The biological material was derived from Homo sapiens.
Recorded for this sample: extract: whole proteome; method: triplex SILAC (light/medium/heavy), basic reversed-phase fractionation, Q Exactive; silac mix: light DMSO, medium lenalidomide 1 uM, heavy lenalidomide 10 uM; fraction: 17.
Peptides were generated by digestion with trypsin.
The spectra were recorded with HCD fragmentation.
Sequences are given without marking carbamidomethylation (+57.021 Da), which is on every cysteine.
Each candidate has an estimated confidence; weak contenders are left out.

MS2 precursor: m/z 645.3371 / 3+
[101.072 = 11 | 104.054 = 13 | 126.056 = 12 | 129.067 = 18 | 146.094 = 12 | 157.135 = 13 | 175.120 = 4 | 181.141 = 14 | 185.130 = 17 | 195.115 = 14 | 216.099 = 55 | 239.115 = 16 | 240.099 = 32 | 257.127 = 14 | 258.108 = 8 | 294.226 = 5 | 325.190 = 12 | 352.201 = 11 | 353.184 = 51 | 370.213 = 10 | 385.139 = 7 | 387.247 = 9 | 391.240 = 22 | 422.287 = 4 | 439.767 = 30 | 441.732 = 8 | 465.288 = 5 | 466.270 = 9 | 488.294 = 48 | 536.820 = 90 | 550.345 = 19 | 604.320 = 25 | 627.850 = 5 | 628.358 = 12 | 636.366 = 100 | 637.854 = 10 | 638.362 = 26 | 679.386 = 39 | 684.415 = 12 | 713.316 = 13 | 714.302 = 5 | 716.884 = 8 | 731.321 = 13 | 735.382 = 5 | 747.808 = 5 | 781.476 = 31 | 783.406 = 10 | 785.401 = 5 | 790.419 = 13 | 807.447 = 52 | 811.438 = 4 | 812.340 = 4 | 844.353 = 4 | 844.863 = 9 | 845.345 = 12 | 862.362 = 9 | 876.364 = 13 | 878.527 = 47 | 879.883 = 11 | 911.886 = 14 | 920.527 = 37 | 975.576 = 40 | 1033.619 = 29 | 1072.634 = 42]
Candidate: TNIDESAMPPPPPQGVKR
Certainty: confident
Molecular formula: C83H136N24O27S
Explained intensity: 41%
Bond coverage: 9 of 17
Observed mass: 1932.989 Da
Stretches of unproven order: T1-N2, I3-S6, P13-K17
Marked peaks:
[101.072 = 11 "imm(Q)" | 104.054 = 13 "imm(M)" | 126.056 = 12 "unassigned" | 129.067 = 18 "unassigned" | 146.094 = 12 "unassigned" | 157.135 = 13 "unassigned" | 175.120 = 4 "y1" | 181.141 = 14 "unassigned" | 185.130 = 17 "unassigned" | 195.115 = 14 "unassigned" | 216.099 = 55 "b2" | 239.115 = 16 "unassigned" | 240.099 = 32 "unassigned" | 257.127 = 14 "unassigned" | 258.108 = 8 "unassigned" | 294.226 = 5 "unassigned" | 325.190 = 12 "unassigned" | 352.201 = 11 "unassigned" | 353.184 = 51 "unassigned" | 370.213 = 10 "unassigned" | 385.139 = 7 "unassigned" | 387.247 = 9 "unassigned" | 391.240 = 22 "y7 2+" | 422.287 = 4 "unassigned" | 439.767 = 30 "y8 2+" | 441.732 = 8 "unassigned" | 465.288 = 5 "unassigned" | 466.270 = 9 "unassigned" | 488.294 = 48 "y9 2+" | 536.820 = 90 "y10 2+" | 550.345 = 19 "unassigned" | 604.320 = 25 "unassigned" | 627.850 = 5 "unassigned" | 628.358 = 12 "unassigned" | 636.366 = 100 "unassigned" | 637.854 = 10 "y12 2+" | 638.362 = 26 "unassigned" | 679.386 = 39 "unassigned" | 684.415 = 12 "y6" | 713.316 = 13 "b7-H2O" | 714.302 = 5 "b7-NH3" | 716.884 = 8 "unassigned" | 731.321 = 13 "b7" | 735.382 = 5 "unassigned" | 747.808 = 5 "unassigned" | 781.476 = 31 "y7" | 783.406 = 10 "unassigned" | 785.401 = 5 "unassigned" | 790.419 = 13 "unassigned" | 807.447 = 52 "unassigned" | 811.438 = 4 "unassigned" | 812.340 = 4 "unassigned" | 844.353 = 4 "b8-H2O" | 844.863 = 9 "unassigned" | 845.345 = 12 "b8-NH3" | 862.362 = 9 "b8" | 876.364 = 13 "unassigned" | 878.527 = 47 "y8" | 879.883 = 11 "unassigned" | 911.886 = 14 "unassigned" | 920.527 = 37 "unassigned" | 975.576 = 40 "y9" | 1033.619 = 29 "unassigned" | 1072.634 = 42 "y10"]